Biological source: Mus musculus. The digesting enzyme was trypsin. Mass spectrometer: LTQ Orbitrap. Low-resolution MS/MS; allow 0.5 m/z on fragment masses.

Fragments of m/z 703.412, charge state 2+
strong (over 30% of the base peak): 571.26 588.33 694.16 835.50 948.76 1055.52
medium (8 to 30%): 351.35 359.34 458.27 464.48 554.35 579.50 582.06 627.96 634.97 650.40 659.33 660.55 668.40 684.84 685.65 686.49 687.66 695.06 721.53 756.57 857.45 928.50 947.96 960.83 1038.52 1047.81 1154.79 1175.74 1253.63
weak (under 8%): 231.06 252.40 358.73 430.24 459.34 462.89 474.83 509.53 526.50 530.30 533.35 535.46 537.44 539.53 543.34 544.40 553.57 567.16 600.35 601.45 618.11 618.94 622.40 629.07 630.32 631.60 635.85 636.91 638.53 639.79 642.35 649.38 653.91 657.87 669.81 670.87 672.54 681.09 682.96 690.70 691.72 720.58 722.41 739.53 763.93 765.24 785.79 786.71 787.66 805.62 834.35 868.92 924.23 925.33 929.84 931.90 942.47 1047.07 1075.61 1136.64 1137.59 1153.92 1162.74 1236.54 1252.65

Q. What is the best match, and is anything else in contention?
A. VMQVLNADAIVVK(+6.02) [confident, 99%]

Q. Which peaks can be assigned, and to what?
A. 694.16 prec-H2O²⁺; 835.50 y(8); 948.76 y(9); 588.33 y(11)²⁺; 1055.52 b(10); 571.26 b(5); 579.50 y(11)-H2O²⁺; 1047.81 y(10); 1253.63 b(12); 351.35 y(3); 685.65 b(6); 650.40 y(6); 1154.79 b(11); 721.53 y(7); 1038.52 b(10)-NH3; 458.27 b(4); 1175.74 y(11); 464.48 y(4); 686.49 b(6) 13C; 756.57 b(7); 668.40 b(6)-NH3; 359.34 b(3); 554.35 b(5)-NH3; 942.47 b(9); 1137.59 b(11)-NH3; 535.46 y(5); 430.24 a(4); 252.40 y(2); 543.34 a(5); 459.34 b(4) 13C; 722.41 y(7) 13C; 1136.64 b(11)-H2O; 231.06 b(2)

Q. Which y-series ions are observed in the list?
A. y2, y3, y4, y5, y6, y7, y8, y9, y10 and y11.

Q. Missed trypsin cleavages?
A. No missed sites.